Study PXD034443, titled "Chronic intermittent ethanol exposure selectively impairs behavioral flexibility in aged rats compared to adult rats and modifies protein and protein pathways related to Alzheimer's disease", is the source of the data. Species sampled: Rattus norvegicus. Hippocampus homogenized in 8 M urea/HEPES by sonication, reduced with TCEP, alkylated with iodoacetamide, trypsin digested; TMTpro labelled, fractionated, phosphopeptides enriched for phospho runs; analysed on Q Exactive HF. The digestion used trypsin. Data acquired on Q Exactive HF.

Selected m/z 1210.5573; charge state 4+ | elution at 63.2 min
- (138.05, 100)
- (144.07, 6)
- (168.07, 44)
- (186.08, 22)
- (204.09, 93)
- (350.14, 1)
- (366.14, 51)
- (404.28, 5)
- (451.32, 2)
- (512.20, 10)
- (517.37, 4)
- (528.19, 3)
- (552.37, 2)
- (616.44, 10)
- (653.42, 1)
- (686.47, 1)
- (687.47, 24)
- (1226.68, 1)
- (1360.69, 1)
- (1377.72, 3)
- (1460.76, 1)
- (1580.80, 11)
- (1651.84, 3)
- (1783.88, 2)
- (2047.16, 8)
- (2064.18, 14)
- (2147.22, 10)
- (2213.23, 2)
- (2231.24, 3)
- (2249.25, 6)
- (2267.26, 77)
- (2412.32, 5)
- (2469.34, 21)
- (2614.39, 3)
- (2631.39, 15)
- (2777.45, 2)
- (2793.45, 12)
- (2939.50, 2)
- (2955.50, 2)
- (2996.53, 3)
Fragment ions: 451.32 -> y1, 552.37 -> y2, 653.42 -> y3, 1377.72 -> y10, 404.28 -> b1, 517.37 -> b2, 616.44 -> b3, 687.47 -> b4, 1360.69 -> y10-17, 138.05 -> oxonium HexNAc fragment, 144.07 -> oxonium HexNAc fragment, 168.07 -> oxonium HexNAc-2H2O, 186.08 -> oxonium HexNAc-H2O, 204.09 -> oxonium HexNAc, 366.14 -> oxonium HexHexNAc, 512.20 -> oxonium HexHexNAcFuc, 528.19 -> oxonium Hex2HexNAc, 2064.18 -> Y0, 2267.26 -> Y1
Candidates: {"(tmtpro)-VLVAPPSEEANTTK(tmtpro), glycosylated (about 2774 Da of glycan, composition uncertain), taking the precursor as the M+1 isotope peak": 0.90}
Precursor neutral mass: 4838.200 Da